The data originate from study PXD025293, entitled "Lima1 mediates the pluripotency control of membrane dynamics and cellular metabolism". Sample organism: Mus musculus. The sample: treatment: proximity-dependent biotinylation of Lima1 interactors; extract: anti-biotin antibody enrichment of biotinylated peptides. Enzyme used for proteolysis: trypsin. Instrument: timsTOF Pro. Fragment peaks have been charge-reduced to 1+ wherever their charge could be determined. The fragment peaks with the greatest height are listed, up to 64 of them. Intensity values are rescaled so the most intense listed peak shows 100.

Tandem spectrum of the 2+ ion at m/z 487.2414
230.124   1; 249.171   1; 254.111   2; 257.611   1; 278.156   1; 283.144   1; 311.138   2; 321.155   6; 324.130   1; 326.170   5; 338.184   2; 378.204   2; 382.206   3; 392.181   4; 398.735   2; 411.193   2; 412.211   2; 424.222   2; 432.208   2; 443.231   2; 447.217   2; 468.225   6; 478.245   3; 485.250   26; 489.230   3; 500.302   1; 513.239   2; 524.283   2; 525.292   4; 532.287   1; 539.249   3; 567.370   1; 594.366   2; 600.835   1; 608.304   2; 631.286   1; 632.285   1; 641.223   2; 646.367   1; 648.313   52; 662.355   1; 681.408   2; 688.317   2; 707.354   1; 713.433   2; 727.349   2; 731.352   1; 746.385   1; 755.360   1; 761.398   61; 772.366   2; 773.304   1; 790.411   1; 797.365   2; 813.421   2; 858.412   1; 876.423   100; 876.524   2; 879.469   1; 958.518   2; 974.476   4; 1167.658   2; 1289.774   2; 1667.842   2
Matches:
  PDLYFYR [99%]
Modifications: none | Elemental formula: C48H64N10O12 | Bonds covered: 5 of 6 | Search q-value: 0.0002 | Source protein: Small ribosomal subunit protein uS2 (Rpsa, P14206) | Position in protein: 199-205 | Cleavage: one end was not made by the enzyme | Stretches of unproven order: Y6-R7
Peaks accounted for: y2 +YR 338.18, y3 +F 485.25, y4 +Y 648.31, y5 +L 761.40, y6 +D 876.42, b3 +PDL 326.17, b4 +Y 489.23, y2-NH3 321.16, y3-NH3 468.23, y4-NH3 631.29, y6-H2O 858.41, int. YF-CO 283.14, int. YF 311.14, int. DLY 392.18, int. LYF 424.22, int. DLYF 539.25